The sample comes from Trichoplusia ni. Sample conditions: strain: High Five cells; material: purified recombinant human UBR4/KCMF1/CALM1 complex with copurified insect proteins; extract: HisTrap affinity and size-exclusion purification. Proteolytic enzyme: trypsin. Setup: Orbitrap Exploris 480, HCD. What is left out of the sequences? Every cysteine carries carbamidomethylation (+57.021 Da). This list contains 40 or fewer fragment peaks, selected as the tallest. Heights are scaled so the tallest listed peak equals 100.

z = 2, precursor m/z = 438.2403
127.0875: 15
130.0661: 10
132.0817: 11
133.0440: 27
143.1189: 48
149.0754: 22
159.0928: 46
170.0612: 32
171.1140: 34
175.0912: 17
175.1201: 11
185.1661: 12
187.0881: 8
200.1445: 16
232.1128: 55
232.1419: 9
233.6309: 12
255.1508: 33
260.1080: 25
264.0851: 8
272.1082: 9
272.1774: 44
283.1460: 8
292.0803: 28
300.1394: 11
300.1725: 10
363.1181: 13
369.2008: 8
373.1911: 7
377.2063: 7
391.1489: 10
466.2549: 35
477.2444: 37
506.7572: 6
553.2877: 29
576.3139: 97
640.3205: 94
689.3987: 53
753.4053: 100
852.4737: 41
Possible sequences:
1) WLVSQSR, very strong
Mods: none
Monoisotopic mass: 874.4661 Da
Precursor mass error: -0.1 ppm
Share of listed intensity explained: 27%
Cleavages seen: 4 of 6
Source protein: Brahma-associated protein of 60 kDa isoform X1 (LOC113508807, A0A7E5X4V9)
Neutral mass: 874.466 Da
Identified fragments: imm(W) 159.0928, y1 175.1201, a2 272.1774, b2 300.1725, y4 477.2444, y5 576.3139, y6 689.3987